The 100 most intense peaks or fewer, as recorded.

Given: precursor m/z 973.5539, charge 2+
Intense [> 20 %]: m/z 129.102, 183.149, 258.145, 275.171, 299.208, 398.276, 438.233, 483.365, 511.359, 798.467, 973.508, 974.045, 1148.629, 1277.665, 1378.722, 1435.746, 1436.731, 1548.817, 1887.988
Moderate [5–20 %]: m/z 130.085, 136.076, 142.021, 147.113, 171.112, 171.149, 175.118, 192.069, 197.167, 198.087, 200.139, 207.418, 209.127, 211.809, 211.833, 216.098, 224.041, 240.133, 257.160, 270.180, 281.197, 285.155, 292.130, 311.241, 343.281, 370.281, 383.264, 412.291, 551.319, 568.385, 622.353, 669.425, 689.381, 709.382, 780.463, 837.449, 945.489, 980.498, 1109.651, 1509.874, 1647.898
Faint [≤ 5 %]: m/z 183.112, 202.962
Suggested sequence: KAVVLGTEPTIQSAIYQK 99%
Elemental formula: C88H148N22O27
Calculated monoisotopic mass: 1945.0884 Da
Intensity explained: 67%
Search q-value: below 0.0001
Neutral mass: 1945.093 Da
Order not fixed by the main ion series: K1-A2, P9-I11
Annotated peaks: y1 = 147.113, y2 = 275.171, y3 = 438.233, y4 = 551.319, y5 = 622.353, y6 = 709.382, y7 = 837.449, y10 = 1148.629, y11 = 1277.665, y12 = 1378.722, y13 = 1435.746, y14 = 1548.817, y15 = 1647.898, b2 = 200.139, b3 = 299.208, b4 = 398.276, b5 = 511.359, b6 = 568.385, b7 = 669.425, b8 = 798.467, b11 = 1109.651, y1-H2O = 129.102, y1-NH3 = 130.085, y2-H2O = 257.160, y2-NH3 = 258.145, b2-NH3 = 183.112, b3-H2O = 281.197, b8-H2O = 780.463, b14-H2O 2+ = 689.381, a4 = 370.281, a5 = 483.365, int(AV) = 171.112, int(QS-H2O) = 198.087, int(QS) = 216.098, int(AVV) = 270.180, int(YQ) = 292.130, int(AVVL) = 383.264, Imm-Y = 136.076

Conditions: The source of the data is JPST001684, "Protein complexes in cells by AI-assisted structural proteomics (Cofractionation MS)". Taxon: Bacillus subtilis subsp. subtilis str. 168. Sample details: strain: 168. The peptides come from proteins digested with trypsin. Recorded on Q Exactive.